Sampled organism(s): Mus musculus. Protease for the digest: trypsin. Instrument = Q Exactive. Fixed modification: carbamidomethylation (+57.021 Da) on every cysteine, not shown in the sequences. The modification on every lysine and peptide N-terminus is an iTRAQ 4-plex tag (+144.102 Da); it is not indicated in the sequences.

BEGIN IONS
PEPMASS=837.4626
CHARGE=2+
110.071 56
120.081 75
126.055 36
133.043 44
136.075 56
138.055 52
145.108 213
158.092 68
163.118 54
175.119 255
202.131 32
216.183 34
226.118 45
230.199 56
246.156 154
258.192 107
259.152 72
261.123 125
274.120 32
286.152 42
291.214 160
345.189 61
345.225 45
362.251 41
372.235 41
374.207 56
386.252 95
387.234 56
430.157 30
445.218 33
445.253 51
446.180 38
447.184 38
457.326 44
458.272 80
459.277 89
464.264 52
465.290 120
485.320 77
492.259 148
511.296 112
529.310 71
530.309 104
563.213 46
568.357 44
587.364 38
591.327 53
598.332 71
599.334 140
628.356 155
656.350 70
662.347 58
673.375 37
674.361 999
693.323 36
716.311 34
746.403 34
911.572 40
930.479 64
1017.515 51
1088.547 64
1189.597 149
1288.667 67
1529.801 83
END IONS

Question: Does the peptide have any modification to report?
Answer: No modifications to list.

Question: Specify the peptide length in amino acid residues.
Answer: It has 14 residues.

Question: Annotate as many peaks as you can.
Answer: 175.119 = y1 | 145.108 = tag ion | 1189.597 = y11 | 258.192 = b1 | 386.252 = b2 | 485.320 = b3 | 158.092 = y1-NH3 | 1288.667 = y12 | 930.479 = y8 | 1088.547 = y10 | 230.199 = a1 | 1017.515 = y9 | 345.225 = y3 | 457.326 = a3 | 133.043 = C(cam) immonium | 568.357 = b4-H2O

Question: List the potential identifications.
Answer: LQVTASPQSLCGLR (99%)

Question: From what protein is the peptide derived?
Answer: Murinoglobulin-1 (Mug1, P28665), residues 577 to 590 (other genes whose proteins hold it: 3).